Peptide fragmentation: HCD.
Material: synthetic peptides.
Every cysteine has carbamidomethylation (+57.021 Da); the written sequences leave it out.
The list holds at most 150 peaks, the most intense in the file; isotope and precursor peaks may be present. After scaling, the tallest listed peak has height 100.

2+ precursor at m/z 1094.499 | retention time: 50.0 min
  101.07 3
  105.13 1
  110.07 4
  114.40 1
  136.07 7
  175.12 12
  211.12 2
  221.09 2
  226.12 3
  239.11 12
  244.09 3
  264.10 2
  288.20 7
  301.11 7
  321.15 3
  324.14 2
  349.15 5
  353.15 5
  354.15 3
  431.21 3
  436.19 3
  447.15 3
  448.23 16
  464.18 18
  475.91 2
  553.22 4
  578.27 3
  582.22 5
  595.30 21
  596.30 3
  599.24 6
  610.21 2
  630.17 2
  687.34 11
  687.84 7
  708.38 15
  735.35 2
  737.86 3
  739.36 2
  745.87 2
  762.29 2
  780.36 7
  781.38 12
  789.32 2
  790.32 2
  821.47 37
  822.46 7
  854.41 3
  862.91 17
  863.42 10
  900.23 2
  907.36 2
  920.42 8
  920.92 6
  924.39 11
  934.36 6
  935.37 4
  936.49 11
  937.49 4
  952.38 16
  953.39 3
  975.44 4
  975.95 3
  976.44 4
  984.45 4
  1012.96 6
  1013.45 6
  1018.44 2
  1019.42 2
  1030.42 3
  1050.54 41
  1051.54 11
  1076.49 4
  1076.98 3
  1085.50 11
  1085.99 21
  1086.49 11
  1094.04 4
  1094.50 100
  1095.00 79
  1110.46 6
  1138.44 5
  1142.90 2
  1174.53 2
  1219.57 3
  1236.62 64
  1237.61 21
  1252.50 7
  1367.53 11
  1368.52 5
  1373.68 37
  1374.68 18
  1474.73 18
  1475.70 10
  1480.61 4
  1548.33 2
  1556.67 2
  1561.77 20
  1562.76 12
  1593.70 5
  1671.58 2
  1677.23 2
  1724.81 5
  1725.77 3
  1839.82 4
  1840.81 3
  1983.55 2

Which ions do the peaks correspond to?
175.12 → y1 +R
288.20 → y2 +L
448.23 → y3 +C
595.30 → y4 +F
708.38 → y5 +L
821.47 → y6 +L
936.49 → y7 +D
1050.54 → y8 +N
1236.62 → y9 +W
1373.68 → y10 +H
687.34 → y10^2
1474.73 → y11 +T
737.86 → y11^2
1561.77 → y12 +S
781.38 → y12^2
1724.81 → y13 +Y
862.91 → y13^2
1839.82 → y14 +D
920.42 → y14^2
984.45 → y15^2 +Q
1012.96 → y16^2 +G
221.09 → b2 +YG
349.15 → b3 +Q
464.18 → b4 +D
952.38 → b8
1138.44 → b9 +W
1252.50 → b10 +N
1367.53 → b11 +D
1480.61 → b12 +L
1593.70 → b13 +L
431.21 → y3-NH3
578.27 → y4-NH3
1219.57 → y9-NH3
854.41 → y13-NH3^2
975.44 → y15-H2O^2
447.15 → b4-NH3
610.21 → b5-NH3
934.36 → b8-H2O
321.15 → a3
924.39 → a8
1110.46 → a9
1085.50 → precursor-H2O^2
1085.99 → precursor-NH3^2
1094.50 → precursor^2
239.11 → internal TH
244.09 → internal QD
301.11 → internal GQD
324.14 → internal HW
553.22 → internal HWND
101.07 → imm. Q
110.07 → imm. H
136.07 → imm. Y
596.30 → y4+i
687.84 → y10^2+i
863.42 → y13^2+i
920.92 → y14^2+i
935.37 → b8-H2O+i
937.49 → y7+i
953.39 → b8+i
975.95 → y15-H2O^2+i
976.44 → y15-H2O^2+2i
1051.54 → y8+i
1086.49 → precursor-NH3^2+i
1095.00 → precursor^2+i
1237.61 → y9+i
1374.68 → y10+i
1840.81 → y14+i

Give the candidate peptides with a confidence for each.
  YGQDYSTHWNDLLFCLR	high, 99%